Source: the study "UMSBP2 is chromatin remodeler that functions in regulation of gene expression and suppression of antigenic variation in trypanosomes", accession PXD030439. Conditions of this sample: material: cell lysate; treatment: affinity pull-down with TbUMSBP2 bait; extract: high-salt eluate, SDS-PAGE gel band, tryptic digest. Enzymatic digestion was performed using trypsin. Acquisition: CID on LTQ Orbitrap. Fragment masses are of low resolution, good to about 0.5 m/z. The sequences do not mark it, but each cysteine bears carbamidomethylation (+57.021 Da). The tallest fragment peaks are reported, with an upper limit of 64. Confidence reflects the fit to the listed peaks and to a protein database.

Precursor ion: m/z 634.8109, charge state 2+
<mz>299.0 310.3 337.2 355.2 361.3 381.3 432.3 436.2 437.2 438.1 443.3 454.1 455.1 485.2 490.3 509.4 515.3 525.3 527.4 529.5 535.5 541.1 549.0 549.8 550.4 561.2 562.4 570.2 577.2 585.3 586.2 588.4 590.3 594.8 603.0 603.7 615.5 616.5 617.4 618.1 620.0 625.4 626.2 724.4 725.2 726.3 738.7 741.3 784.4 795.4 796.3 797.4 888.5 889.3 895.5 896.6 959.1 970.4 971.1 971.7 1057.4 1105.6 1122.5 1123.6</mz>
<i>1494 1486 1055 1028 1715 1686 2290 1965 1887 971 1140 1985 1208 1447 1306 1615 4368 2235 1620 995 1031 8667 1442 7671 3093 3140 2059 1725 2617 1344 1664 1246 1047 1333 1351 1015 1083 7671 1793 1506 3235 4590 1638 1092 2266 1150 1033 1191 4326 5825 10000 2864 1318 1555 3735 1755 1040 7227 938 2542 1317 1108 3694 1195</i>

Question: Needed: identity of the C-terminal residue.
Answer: Lysine [K].

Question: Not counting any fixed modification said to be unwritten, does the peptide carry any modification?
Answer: Yes, it bears oxidation on M5.

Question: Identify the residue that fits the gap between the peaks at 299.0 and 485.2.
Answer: The gap amounts to 186.2; the matching residue is tryptophan (W) at residue mass 186.1.

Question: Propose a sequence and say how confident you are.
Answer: VAQWM(ox)QQAYK - 0.99

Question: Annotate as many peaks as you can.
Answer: 299.0 [b3] | 310.3 [y2] | 381.3 [y3] | 485.2 [b4] | 509.4 [y4] | 549.8 [y8^2] | 585.3 [y9^2] | 625.4 [parent-H2O^2] | 784.4 [y6] | 888.5 [b7] | 970.4 [y7] | 1122.5 [b9] | 1123.6 [b9+i]

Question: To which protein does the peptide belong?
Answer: Adenosine kinase (Tb06.4M18.780, Q584S0), residues 71 to 80; the same sequence is also encoded elsewhere (other genes: 1).

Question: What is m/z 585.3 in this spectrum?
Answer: m/z 585.3, ion y9^2, the last 9 residues (AQWMQQAYK), charge 2+.

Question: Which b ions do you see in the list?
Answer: b3, b4, b7 and b9.

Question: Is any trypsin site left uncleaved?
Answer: None present.